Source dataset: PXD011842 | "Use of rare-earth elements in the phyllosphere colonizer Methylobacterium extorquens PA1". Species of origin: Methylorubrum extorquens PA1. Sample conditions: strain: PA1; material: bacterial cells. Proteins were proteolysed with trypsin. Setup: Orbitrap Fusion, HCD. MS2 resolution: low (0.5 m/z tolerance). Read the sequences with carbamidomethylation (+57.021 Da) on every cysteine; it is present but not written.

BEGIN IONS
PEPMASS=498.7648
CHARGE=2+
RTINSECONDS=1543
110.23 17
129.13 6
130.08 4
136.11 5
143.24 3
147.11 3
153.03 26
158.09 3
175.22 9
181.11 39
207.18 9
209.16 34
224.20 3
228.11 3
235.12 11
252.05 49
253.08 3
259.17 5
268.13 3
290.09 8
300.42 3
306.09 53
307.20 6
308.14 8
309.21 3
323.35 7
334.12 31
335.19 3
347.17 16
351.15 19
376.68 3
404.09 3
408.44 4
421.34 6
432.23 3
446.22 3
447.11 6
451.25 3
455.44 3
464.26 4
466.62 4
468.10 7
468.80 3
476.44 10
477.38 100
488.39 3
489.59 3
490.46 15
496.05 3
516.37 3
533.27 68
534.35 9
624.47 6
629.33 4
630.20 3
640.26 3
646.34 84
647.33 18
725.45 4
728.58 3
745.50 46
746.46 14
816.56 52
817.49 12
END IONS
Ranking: {"[Carbamyl]-HAVLGEATR": "85%"}
Precursor error: +0.2 ppm; Intensity explained: 58%; Bonds covered: 7 of 8; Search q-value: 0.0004; Precursor neutral mass: 995.515 Da; Residues the ladder does not order: A7-T8
Fragment matches: {"175.22": "y1", "347.17": "y3", "476.44": "y4", "533.27": "y5", "646.34": "y6", "745.50": "y7", "816.56": "y8", "181.11": "b1", "252.05": "b2", "351.15": "b3", "464.26": "b4", "158.09": "y1-NH3", "259.17": "y2-NH3", "629.33": "y6-NH3", "235.12": "b2-NH3", "446.22": "b4-H2O", "153.03": "a1", "224.20": "a2", "323.35": "a3", "110.23": "imm H", "534.35": "y5 iso1", "647.33": "y6 iso1", "746.46": "y7 iso1", "817.49": "y8 iso1"}